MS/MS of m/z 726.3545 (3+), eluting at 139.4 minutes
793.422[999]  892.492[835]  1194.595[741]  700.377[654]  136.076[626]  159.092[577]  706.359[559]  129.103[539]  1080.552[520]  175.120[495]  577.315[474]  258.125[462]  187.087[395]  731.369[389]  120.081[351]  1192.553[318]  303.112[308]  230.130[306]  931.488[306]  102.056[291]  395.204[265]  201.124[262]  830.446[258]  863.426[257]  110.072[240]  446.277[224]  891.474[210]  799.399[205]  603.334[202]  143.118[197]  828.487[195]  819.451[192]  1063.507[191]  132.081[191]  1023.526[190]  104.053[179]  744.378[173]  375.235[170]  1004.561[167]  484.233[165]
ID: TSSPAIQNSVEDELEMATVR [0.90]
Precursor error: +4.5 ppm; Explained intensity: 23%; Taxon: Homo sapiens; Measured neutral mass: 2176.042 Da
Interpreted peaks: imm(E) = 102.056; imm(M) = 104.053; y(1) = 175.120; y(3) = 375.235; y(4) = 446.277; y(5) = 577.315; y(6) = 706.359; b(8) = 799.399; y(7) = 819.451; y(9) = 1063.507; y(10) = 1192.553

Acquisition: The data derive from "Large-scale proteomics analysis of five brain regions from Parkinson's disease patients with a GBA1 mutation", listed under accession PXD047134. Material from Homo sapiens was analysed. Recorded for this sample: material: brain tissue; clinical group: idiopathic Parkinson's disease. Digested with trypsin. The instrument in this experiment was Q Exactive HF; ions were fragmented by HCD.